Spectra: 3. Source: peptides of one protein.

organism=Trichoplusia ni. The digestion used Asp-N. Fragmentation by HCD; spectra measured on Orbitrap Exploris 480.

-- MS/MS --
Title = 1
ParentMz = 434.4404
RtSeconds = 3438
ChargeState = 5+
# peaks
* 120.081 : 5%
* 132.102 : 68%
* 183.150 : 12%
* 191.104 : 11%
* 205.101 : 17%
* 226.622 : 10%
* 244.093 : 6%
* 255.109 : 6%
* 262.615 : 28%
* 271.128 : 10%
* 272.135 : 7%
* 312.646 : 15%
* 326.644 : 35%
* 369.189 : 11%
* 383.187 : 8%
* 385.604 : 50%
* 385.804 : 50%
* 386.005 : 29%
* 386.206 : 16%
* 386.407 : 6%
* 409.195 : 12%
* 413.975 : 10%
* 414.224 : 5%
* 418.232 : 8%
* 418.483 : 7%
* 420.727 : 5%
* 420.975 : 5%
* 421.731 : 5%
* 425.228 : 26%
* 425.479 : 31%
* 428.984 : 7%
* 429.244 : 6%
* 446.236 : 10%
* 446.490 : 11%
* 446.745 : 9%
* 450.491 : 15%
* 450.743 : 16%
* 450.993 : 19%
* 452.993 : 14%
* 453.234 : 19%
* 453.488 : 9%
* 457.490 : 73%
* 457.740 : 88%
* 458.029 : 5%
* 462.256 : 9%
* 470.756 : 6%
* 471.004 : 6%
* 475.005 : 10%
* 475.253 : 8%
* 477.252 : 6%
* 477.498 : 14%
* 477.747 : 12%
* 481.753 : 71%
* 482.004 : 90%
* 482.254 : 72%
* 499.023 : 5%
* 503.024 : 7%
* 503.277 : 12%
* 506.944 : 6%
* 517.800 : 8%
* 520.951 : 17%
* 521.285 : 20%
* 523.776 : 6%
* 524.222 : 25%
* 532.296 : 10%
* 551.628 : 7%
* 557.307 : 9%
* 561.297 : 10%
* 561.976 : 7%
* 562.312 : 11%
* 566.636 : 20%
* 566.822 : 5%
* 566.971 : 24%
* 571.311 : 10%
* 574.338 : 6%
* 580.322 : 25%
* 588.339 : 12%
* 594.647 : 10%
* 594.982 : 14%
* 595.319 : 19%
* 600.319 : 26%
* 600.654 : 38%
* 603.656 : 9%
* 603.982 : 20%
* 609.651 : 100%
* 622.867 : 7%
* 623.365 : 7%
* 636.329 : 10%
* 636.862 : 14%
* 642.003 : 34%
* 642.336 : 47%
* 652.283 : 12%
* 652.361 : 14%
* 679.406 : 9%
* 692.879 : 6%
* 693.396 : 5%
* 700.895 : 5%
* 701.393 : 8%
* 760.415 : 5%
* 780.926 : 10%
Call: DRHDQLLIRQERHEPLL [99%]
Explained peaks: 132.102 -> y1 | 272.135 -> b2 | 409.195 -> b3 | 205.101 -> b3^2 | 524.222 -> b4 | 262.615 -> b4^2 | 652.283 -> b5 | 326.644 -> b5^2 | 383.187 -> b6^2 | 780.926 -> b12^2 | 520.951 -> b12^3 | 566.636 -> b13^3 | 609.651 -> b14^3 | 642.003 -> b15^3 | 580.322 -> y9-H2O^2 | 636.862 -> y10-H2O^2 | 255.109 -> b2-NH3 | 521.285 -> b12^3 isotope | 566.971 -> b13^3 isotope | 642.336 -> b15^3 isotope

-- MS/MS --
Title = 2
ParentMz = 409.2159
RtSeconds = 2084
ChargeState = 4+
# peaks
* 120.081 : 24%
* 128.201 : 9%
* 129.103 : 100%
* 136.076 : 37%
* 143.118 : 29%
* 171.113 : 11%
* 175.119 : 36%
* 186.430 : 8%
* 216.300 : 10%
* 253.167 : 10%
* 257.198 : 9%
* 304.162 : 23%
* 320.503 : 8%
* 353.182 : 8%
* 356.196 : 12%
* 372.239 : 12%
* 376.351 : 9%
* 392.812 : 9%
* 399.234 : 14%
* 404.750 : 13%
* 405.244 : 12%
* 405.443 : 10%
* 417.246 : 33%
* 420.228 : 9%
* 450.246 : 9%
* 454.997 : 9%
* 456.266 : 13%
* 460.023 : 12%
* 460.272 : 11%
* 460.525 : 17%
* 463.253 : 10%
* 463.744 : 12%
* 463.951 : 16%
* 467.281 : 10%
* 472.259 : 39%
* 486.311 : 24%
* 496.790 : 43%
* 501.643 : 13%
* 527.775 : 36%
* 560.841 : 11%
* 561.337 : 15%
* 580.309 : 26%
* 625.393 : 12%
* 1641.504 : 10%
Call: DRRVPSQSQYIER [99%]
Explained peaks: 175.119 -> y1 | 304.162 -> y2 | 417.246 -> y3 | 580.309 -> y4 | 356.196 -> b6^2 | 420.228 -> b7^2 | 463.744 -> b8^2 | 527.775 -> b9^2 | 399.234 -> y3-H2O | 136.076 -> immonium Y

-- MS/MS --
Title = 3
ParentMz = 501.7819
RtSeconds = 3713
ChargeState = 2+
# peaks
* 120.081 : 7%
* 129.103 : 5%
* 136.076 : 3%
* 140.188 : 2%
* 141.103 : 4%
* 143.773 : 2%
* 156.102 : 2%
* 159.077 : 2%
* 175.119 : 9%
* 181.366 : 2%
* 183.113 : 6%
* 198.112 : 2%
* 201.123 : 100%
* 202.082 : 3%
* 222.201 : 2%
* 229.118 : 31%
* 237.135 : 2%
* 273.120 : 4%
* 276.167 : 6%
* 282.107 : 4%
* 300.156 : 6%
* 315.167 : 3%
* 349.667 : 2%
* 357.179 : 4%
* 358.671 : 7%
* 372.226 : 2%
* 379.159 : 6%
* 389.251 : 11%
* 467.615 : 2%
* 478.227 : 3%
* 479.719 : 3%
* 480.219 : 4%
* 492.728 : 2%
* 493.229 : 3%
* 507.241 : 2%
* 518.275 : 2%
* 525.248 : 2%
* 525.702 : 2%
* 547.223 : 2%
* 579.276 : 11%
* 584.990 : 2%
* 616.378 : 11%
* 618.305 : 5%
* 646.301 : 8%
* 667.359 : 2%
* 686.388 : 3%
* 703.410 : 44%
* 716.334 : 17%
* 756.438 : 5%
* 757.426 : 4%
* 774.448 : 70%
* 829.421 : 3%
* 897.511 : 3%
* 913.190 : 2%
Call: DLASNIITR [99%]
Explained peaks: 175.119 -> y1 | 276.167 -> y2 | 389.251 -> y3 | 616.378 -> y5 | 703.410 -> y6 | 774.448 -> y7 | 229.118 -> b2 | 300.156 -> b3 | 372.226 -> y3-NH3 | 686.388 -> y6-NH3 | 756.438 -> y7-H2O | 757.426 -> y7-NH3 | 201.123 -> a2 | 159.077 -> internal-AS | 202.082 -> internal-SN | 273.120 -> internal-ASN | 315.167 -> internal-SNI

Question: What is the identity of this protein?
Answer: Uncharacterized protein LOC113495989 isoform X1 (LOC113495989, A0A7E5VRB3).